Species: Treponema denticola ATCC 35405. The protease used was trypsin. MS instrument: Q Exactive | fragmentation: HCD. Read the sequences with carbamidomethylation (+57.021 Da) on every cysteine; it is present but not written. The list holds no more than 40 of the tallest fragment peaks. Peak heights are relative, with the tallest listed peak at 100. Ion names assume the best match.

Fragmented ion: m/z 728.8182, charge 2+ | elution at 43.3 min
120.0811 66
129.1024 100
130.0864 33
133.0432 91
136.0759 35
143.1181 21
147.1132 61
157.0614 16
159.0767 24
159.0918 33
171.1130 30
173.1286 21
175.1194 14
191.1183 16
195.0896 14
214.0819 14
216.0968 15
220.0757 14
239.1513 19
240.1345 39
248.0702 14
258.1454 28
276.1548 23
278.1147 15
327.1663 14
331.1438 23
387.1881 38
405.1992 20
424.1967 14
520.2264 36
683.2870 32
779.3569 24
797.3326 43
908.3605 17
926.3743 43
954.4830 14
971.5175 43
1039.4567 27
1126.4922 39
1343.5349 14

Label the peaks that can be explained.
y1 +K 147.1132
y2 +E 276.1548
y3 +E 405.1992
y4 +D 520.2264
y5 +Y 683.2870
y6 +N 797.3326
y7 +E 926.3743
y8 +L 1039.4567
y9 +S 1126.4922
y11 +GC 1343.5349
b2 +LG 171.1130
b3 +C 331.1438
y1-H2O 129.1024
y1-NH3 130.0864
y2-H2O 258.1454
y3-H2O 387.1881
y7-H2O 908.3605
a2 143.1181
int. CS-CO 220.0757
int. CS 248.0702
int. NY 278.1147
imm(C(cam)) 133.0432
imm(Y) 136.0759

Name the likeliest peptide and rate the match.
LGCSLENYDEEK
Certainty: near certain, 99%